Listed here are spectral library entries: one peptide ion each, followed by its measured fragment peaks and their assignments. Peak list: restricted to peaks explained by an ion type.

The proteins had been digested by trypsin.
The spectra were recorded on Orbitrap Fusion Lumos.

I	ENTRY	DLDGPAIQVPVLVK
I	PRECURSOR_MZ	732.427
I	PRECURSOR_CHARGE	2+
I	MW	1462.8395
[147.112, 14] [y1]
[201.123, 80] [a2]
[229.118, 20] [b2]
[359.265, 14] [y3]
[555.385, 100] [y5]
[654.454, 40] [y6]
[782.510, 54] [y7]
[895.596, 39] [y8]
[966.638, 23] [y9]
Reliability: 99%

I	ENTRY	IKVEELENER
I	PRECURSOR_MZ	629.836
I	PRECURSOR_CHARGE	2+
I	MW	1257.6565
[175.119, 9] [y1]
[201.123, 2] [internal VE-CO]
[225.159, 2] [b2-NH3]
[229.119, 2] [internal VE]
[242.186, 13] [b2]
[244.091, 1] [internal EN]
[323.242, 2] [b3-H2O]
[341.254, 7] [b3]
[358.161, 1] [internal VEE]
[401.179, 2] [y3-NH3]
[418.206, 5] [y3]
[547.243, 5] [y4]
[564.779, 2] [y9-NH3^2]
[660.329, 12] [y5]
[771.366, 2] [y6-H2O]
[789.372, 17] [y6]
[900.404, 6] [y7-H2O]
[918.415, 59] [y7]
[1017.482, 100] [y8]
[1145.577, 30] [y9]
Reliability: 99%

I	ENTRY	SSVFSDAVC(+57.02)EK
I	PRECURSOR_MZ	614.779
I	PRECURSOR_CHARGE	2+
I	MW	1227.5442
[102.055, 2] [immonium E]
[120.081, 20] [immonium F]
[129.101, 3] [y1-H2O]
[130.086, 3] [y1-NH3]
[147.076, 10] [a2]
[147.113, 5] [y1]
[157.060, 5] [b2-H2O]
[159.113, 4] [internal SV-CO]
[175.071, 18] [b2]
[187.107, 2] [internal SV]
[207.112, 3] [internal FS-CO]
[219.149, 14] [internal VF-CO]
[235.107, 3] [internal FS]
[247.143, 5] [internal VF]
[256.129, 62] [b3-H2O]
[274.103, 5] [internal SDA]
[274.139, 13] [b3]
[276.154, 5] [y2]
[290.079, 5] [internal C(+57.02)E]
[331.142, 1] [internal AVC(+57.02)]
[332.125, 2] [internal FSD-H2O]
[334.176, 2] [internal SVF]
[350.134, 4] [internal FSD]
[373.170, 5] [internal SDAV]
[403.197, 2] [b4-H2O]
[418.174, 4] [y3-H2O]
[419.155, 2] [y3-NH3]
[436.185, 49] [y3]
[469.207, 3] [y8-H2O^2]
[518.737, 2] [y9-H2O^2]
[535.253, 17] [y4]
[606.291, 27] [y5]
[721.318, 27] [y6]
[790.331, 3] [y7-H2O]
[808.348, 89] [y7]
[937.403, 9] [y8-H2O]
[955.416, 100] [y8]
[1054.483, 14] [y9]
Reliability: 99%